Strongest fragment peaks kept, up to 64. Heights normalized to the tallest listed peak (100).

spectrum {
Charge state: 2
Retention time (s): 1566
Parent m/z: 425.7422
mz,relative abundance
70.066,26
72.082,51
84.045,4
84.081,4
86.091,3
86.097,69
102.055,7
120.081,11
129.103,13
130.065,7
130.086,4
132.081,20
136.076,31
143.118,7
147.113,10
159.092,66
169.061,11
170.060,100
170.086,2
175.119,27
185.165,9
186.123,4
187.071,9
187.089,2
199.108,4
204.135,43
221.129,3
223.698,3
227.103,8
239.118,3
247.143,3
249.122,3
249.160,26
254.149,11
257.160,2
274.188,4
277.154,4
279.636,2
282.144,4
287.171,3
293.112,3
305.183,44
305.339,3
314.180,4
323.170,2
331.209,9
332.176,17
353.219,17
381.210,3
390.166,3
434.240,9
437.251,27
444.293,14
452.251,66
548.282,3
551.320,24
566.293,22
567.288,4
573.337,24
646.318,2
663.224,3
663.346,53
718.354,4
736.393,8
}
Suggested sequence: EGLVFTGK, probability 90%
Chemical formula: C39H63N9O12
Calculated mass: 849.4596 Da
Explained intensity: 39%
Cleavages seen: 6 of 7
Protein match: dihydroxy-acid dehydratase (BJF96_g9624, A0A2J8EUI6)
Taxon: Verticillium dahliae
Fragment ions: imm. L/I = 86.097; y4 = 452.251; imm. V = 72.082; y3 = 305.183; y2 = 204.135; y5 = 551.320; y1-H2O = 129.103; imm. F = 120.081; b2-H2O = 169.061; y1 = 147.113; y4-H2O = 434.240; b2 = 187.071; a1 = 102.055; imm. K-NH3 = 84.081; b3-H2O = 282.144; y2-H2O = 186.123; imm. E-H2O = 84.045; y1-NH3 = 130.086; b4-H2O = 381.210; y3-H2O = 287.171

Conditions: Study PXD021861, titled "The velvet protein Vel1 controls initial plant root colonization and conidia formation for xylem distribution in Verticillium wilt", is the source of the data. Source species: Verticillium dahliae JR2. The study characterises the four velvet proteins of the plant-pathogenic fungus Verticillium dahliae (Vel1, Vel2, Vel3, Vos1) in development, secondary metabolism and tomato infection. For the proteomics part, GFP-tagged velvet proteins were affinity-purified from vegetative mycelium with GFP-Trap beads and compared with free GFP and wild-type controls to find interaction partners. Sample details: strain: JR2; material: vegetative mycelium; medium: potato dextrose medium; time: 72 h growth; extract: GFP-Trap affinity pull-down eluate. Digest: trypsin. The instrument was Q Exactive HF, and the fragmentation method was HCD.